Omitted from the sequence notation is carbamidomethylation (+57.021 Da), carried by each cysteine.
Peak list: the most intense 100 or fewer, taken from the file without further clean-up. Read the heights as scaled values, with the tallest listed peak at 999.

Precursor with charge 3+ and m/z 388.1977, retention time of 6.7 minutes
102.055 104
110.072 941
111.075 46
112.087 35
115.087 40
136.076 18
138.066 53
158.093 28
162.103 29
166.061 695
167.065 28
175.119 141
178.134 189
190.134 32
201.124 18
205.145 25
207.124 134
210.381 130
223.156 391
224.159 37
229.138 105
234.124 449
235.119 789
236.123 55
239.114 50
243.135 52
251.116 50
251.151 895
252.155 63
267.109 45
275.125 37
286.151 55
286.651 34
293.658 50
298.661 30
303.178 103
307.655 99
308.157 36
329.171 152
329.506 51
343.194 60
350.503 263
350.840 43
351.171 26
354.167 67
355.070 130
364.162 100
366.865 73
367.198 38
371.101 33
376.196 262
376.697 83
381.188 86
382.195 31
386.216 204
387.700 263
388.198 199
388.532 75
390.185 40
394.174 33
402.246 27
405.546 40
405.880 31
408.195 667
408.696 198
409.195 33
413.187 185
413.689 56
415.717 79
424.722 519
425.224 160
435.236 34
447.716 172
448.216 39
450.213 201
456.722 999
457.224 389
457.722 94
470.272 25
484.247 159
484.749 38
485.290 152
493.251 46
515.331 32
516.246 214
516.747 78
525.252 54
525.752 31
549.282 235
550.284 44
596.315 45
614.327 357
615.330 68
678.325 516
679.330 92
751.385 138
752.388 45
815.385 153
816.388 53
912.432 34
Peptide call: LHPHEVM[Oxidation]QR
Assignment confidence: almost certain
Modifications: oxidation on M7
Calculated mass: 1161.5713 Da
Precursor error: -0.0 ppm
Intensity explained: 74%
Bond coverage: 8 of 8
From protein: E3 ubiquitin-protein ligase Arkadia (RNF111, Q6ZNA4)
Protein positions: 745-753
Residues whose order the peaks leave open: none
Marked peaks: 102.055 (imm E), 110.072 (imm H), 111.075 (imm H isotope), 112.087 (imm R-NH3), 158.093 (y1-NH3), 175.119 (y1), 207.124 (internal HP-CO), 223.156 (a2), 224.159 (a2 isotope), 235.119 (internal HP), 236.123 (internal HP isotope), 239.114 (internal HE-CO), 243.135 (b4 2+), 251.151 (b2), 252.155 (b2 isotope), 267.109 (internal HE), 286.151 (y2-NH3), 303.178 (y2), 307.655 (b5 2+), 308.157 (b5 2+ isotope), 350.503 (y8 3+), 350.840 (y8 3+ isotope), 351.171 (y8 3+ 2nd isotope), 364.162 (internal PHE), 366.865 (prec-CH4SO 3+), 367.198 (prec-CH4SO 3+ isotope), 376.196 (y6-CH4SO 2+), 376.697 (y6-CH4SO 2+ isotope), 386.216 (y3-CH4SO), 388.198 (prec 3+), 388.532 (prec 3+ isotope), 408.195 (y6 2+), 408.696 (y6 2+ isotope), 409.195 (y6 2+ 2nd isotope), 424.722 (y7-CH4SO 2+), 425.224 (y7-CH4SO 2+ isotope), 447.716 (y7-H2O 2+), 448.216 (y7-H2O 2+ isotope), 450.213 (y3), 456.722 (y7 2+), 457.224 (y7 2+ isotope), 457.722 (y7 2+ 2nd isotope), 493.251 (y8-CH4SO 2+), 516.246 (y8-H2O 2+), 516.747 (y8-H2O 2+ isotope), 525.252 (y8 2+), 525.752 (y8 2+ isotope), 549.282 (y4), 550.284 (y4 isotope), 614.327 (y5-CH4SO), 615.330 (y5-CH4SO isotope), 678.325 (y5), 679.330 (y5 isotope), 751.385 (y6-CH4SO), 752.388 (y6-CH4SO isotope), 815.385 (y6), 816.388 (y6 isotope), 912.432 (y7)

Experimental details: Sample from Homo sapiens. The sample: strain: U2OS; material: cells; method: Q Exactive HF. Digestion protease: trypsin. Frag. method: HCD.